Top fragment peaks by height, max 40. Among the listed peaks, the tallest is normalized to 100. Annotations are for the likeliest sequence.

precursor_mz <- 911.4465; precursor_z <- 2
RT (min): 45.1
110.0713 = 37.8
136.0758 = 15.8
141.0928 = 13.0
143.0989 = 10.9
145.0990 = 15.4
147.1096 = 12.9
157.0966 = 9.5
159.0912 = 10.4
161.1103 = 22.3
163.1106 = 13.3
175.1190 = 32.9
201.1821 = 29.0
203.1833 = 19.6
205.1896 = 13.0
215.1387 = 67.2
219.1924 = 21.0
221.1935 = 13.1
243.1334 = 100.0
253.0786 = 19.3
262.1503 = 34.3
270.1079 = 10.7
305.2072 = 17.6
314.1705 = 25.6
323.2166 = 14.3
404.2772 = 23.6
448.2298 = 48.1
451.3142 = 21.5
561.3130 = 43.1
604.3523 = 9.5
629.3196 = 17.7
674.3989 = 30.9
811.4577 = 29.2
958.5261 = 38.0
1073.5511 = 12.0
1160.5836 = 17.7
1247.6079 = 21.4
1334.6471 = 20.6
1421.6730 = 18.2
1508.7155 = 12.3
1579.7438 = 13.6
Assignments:
- 175.1190: y1 +R
- 262.1503: y2 +S
- 448.2298: y3 +W
- 561.3130: y4 +L
- 674.3989: y5 +L
- 811.4577: y6 +H
- 958.5261: y7 +F
- 1073.5511: y8 +D
- 1160.5836: y9 +S
- 1247.6079: y10 +S
- 1334.6471: y11 +S
- 1421.6730: y12 +S
- 1508.7155: y13 +S
- 1579.7438: y14 +A
- 243.1334: b2 +LE
- 314.1705: b3 +A
- 215.1387: a2
- 110.0713: Imm-H
- 159.0912: Imm-W
Putative peptide: LEASSSSSDFHLLWSR
Match confidence: tentative
Next best: IEASSSSSDFHLLWSR - tentative
Measured neutral mass: 1820.878 Da

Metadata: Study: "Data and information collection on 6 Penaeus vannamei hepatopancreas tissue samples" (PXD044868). Origin (species): Penaeus vannamei. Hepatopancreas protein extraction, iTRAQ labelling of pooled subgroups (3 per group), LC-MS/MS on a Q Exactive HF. Recorded for this sample: material: hepatopancreas; treatment: white spot syndrome virus infection; time: 12 h post infection. The peptides come from proteins digested with trypsin. For these measurements the instrument was Q Exactive HF.